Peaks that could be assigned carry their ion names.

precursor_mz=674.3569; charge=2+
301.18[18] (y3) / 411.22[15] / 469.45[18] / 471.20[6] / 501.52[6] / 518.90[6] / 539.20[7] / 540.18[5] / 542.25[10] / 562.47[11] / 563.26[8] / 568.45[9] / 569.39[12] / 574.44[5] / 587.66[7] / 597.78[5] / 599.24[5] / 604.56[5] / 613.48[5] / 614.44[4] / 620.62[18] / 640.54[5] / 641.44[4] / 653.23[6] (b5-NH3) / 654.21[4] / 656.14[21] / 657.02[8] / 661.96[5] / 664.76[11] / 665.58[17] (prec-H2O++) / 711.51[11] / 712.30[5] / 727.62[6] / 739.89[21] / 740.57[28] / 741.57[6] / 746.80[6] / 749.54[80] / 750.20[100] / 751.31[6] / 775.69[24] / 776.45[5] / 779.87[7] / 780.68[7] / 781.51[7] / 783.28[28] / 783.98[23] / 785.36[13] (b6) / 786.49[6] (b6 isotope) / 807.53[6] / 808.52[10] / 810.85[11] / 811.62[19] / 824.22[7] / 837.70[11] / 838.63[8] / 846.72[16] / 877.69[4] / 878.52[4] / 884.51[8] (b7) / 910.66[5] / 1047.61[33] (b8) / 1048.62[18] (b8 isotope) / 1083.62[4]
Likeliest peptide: VWIRDDVYPGK
ID confidence: good, 90%
Also possible: nothing close
Molecular formula: C63H94N16O17
Matched intensity: 15%
Backbone bonds with an ion: 3 of 10
Neutral mass: 1346.699 Da

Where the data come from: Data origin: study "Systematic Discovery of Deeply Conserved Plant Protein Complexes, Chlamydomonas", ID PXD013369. Biological source: Chlamydomonas reinhardtii. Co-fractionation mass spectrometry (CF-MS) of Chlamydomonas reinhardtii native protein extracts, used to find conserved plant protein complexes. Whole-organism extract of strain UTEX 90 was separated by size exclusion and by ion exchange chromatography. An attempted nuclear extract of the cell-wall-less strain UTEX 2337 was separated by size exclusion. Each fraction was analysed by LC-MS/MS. Conditions of this sample: run type: fraction series; strain: UTEX 2337 (cell wall-less); material: whole cells; extract: nuclear extract (CelLytic PN kit); method: size exclusion fractionation (BioSep-SEC-s4000), Orbitrap Fusion; fraction: 27. Digestion of the proteins employed trypsin. Fragment tolerance: 0.5 m/z.